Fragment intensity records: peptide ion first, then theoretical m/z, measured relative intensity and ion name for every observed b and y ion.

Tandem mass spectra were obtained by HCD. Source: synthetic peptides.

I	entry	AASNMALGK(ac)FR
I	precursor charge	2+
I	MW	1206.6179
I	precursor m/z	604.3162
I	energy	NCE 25
143.0815/8 <b2>;
175.1190/12 <y1>;
230.1135/4 <b3>;
322.1874/18 <y2>;
344.1565/5 <b4>;
475.1969/25 <b5>;
492.2929/8 <y3>;
533.2791/16 <y9++>;
546.2341/12 <b6>;
549.3143/100 <y4>;
568.7977/4 <y10++>;
659.3181/14 <b7>;
662.3984/81 <y5>;
733.4355/98 <y6>;
864.4760/36 <y7>;
978.5189/15 <y8>;
1065.5510/16 <y9>

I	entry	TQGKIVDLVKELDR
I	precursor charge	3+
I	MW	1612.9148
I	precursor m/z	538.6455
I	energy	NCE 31
175.1190/21 <y1>;
202.1186/4 <y3++>;
230.1135/34 <b2>;
287.1350/5 <b3>;
290.1459/2 <y2>;
330.6874/22 <y5++>;
371.7083/4 <b7++>;
380.2216/7 <y6++>;
403.2299/11 <y3>;
415.2299/2 <b4>;
428.2504/5 <b8++>;
436.7636/24 <y7++>;
494.2771/6 <y8++>;
528.3140/5 <b5>;
532.2725/39 <y4>;
543.8113/10 <y9++>;
600.3533/26 <y10++>;
606.3533/4 <b11++>;
627.3824/6 <b6>;
660.3675/44 <y5>;
664.4008/10 <y11++>;
692.9116/100 <y12++>;
720.4089/4 <b13++>;
742.4094/15 <b7>;
756.9409/2 <y13++>;
759.4359/11 <y6>;
855.4935/12 <b8>;
872.5200/5 <y7>;
954.5618/5 <b9>;
987.5469/9 <y8>;
1086.6154/7 <y9>;
1199.6995/1 <y10>

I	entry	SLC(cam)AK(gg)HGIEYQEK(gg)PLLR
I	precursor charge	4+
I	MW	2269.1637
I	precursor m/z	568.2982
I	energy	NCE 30
175.1190/8 <y1>;
201.1234/15 <b2>;
249.6736/14 <y4++>;
288.2030/6 <y2>;
361.1540/3 <b3>;
370.7425/5 <y5++>;
401.2871/5 <y3>;
498.3398/100 <y4>;
555.7717/3 <b9++>;
580.8248/3 <y8++>;
591.6177/2 <b13+++>;
674.3290/10 <b5>;
690.6898/18 <y15+++>;
701.3326/6 <b11++>;
740.4777/9 <y5>;
765.8539/7 <b12++>;
798.9283/3 <y12++>;
869.5203/15 <y6>;
919.9972/2 <y13++>;
997.5789/4 <y7>;
1110.5360/3 <b9>;
1160.6422/3 <y8>

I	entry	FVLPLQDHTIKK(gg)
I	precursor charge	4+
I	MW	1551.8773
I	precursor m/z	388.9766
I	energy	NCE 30
247.1441/92 <b2>;
261.1557/37 <y1>;
360.2282/31 <b3>;
370.7243/10 <y5++>;
389.2507/100 <y2>;
398.5594/23 <y9+++>;
428.2378/7 <y6++>;
436.2541/2 <y10+++>;
457.2809/17 <b4>;
475.7584/4 <b8++>;
492.2671/12 <y7++>;
502.3347/11 <y3>;
548.8091/28 <y8++>;
597.3355/68 <y9++>;
603.3824/18 <y4>;
740.4413/8 <y5>;
855.4683/8 <y6>;
983.5269/6 <y7>;
1096.6110/2 <y8>

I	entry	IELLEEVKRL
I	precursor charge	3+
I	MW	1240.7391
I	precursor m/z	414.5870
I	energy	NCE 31
132.1019/4 <y1>;
243.1339/48 <b2>;
288.2030/9 <y2>;
322.7081/5 <y5++>;
356.2180/8 <b3>;
387.2294/16 <y6++>;
416.2980/20 <y3>;
443.7715/30 <y7++>;
500.3135/17 <y8++>;
515.3664/21 <y4>;
555.8295/20 <b9++>;
564.8348/13 <y9++>;
644.4090/55 <y5>;
773.4516/100 <y6>;
886.5356/48 <y7>

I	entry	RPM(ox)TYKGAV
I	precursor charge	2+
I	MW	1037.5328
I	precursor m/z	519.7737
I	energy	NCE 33
118.0863/35 <y1>;
189.1234/28 <y2>;
246.1448/9 <y3>;
254.1611/9 <b2>;
374.2398/16 <y4>;
397.2049/6 <b6++>;
401.1966/6 <b3>;
425.7156/56 <b7++>;
461.2342/100 <b8++>;
502.2442/22 <b4>;
665.3076/89 <b5>;
793.4025/69 <b6>;
850.4240/28 <b7>;
921.4611/8 <b8>

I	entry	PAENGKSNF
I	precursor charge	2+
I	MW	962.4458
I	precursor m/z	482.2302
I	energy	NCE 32
166.0863/21 <y1>;
169.0972/100 <b2>;
298.1397/37 <b3>;
412.1827/18 <b4>;
552.2776/23 <y5>;
666.3206/52 <y6>;
795.3632/44 <y7>;
866.4003/58 <y8>

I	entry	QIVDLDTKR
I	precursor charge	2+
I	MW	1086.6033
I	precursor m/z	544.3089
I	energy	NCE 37
175.1190/42 <y1>;
242.1499/18 <b2>;
303.2139/7 <y2>;
316.6899/10 <y5++>;
341.2183/1 <b3>;
374.2034/11 <y6++>;
404.2616/58 <y3>;
423.7376/8 <y7++>;
519.2885/40 <y4>;
632.3726/69 <y5>;
747.3995/84 <y6>;
846.4680/100 <y7>

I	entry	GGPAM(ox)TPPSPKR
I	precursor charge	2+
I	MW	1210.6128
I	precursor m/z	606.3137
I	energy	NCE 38
175.1190/10 <y1>;
212.1030/19 <b3>;
283.1401/9 <b4>;
341.2057/6 <y6++>;
400.2667/9 <y3>;
430.1755/4 <b5>;
465.2473/1 <y8++>;
487.2987/3 <y4>;
531.2231/2 <b6>;
549.2922/8 <y10++>;
577.8030/1 <y11++>;
584.3515/15 <y5>;
681.4042/100 <y6>;
782.4519/35 <y7>;
929.4873/12 <y8>;
1000.5244/6 <y9>

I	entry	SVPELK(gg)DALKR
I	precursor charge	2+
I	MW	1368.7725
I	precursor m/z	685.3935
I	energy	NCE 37
175.1190/28 <y1>;
187.1077/7 <b2>;
303.2139/7 <y2>;
416.2980/7 <y3>;
422.7536/5 <y6++>;
479.2956/18 <y7++>;
487.3351/40 <y4>;
543.8170/6 <y8++>;
592.3433/100 <y9++>;
602.3621/34 <y5>;
844.4999/36 <y6>;
957.5840/54 <y7>;
1086.6266/34 <y8>;
1183.6793/65 <y9>

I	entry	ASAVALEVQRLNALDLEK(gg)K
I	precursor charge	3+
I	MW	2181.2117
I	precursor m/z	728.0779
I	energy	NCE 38
147.1128/16 <y1>;
159.0764/24 <b2>;
230.1135/32 <b3>;
329.1819/29 <b4>;
389.2507/100 <y2>;
400.2191/10 <b5>;
513.2905/5 <b10++>;
518.2933/20 <y3>;
631.3774/30 <y4>;
642.3457/2 <b7>;
657.3804/5 <y10++>;
721.4097/7 <y11++>;
741.4141/3 <b8>;
746.4043/18 <y5>;
770.9439/17 <y12++>;
835.4652/25 <y13++>;
859.4883/8 <y6>;
892.0073/20 <y14++>;
927.5258/34 <y15++>;
930.5255/7 <y7>;
977.0600/7 <y16++>;
1012.5786/3 <y17++>;
1025.5739/2 <b10>;
1044.5684/6 <y8>;
1157.6525/3 <y9>;
1323.7379/4 <b13>;
1540.8806/3 <y12>

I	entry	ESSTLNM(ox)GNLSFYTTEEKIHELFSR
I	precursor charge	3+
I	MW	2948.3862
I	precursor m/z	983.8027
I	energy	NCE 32
175.1190/32 <y1>;
217.0819/14 <b2>;
262.1510/23 <y2>;
409.2194/27 <y3>;
518.2457/9 <b5>;
522.3035/36 <y4>;
579.8170/9 <y9++>;
651.3461/45 <y5>;
694.8621/18 <y11++>;
745.3859/32 <y12++>;
788.4050/100 <y6>;
826.9175/36 <y13++>;
900.4518/27 <y14++>;
901.4890/64 <y7>;
943.9678/55 <y15++>;
1000.5098/32 <y16++>;
1029.5840/32 <y8>;
1057.5312/18 <y17++>;
1086.0420/77 <y18++>;
1158.6266/32 <y9>;
1159.5597/36 <y19++>;
1216.5812/32 <y20++>;
1273.1232/14 <y21++>;
1287.6692/23 <y10>;
1323.6471/9 <y22++>;
1388.7168/32 <y11>;
1489.7645/32 <y12>;
1652.8279/27 <y13>;
1886.9283/14 <y15>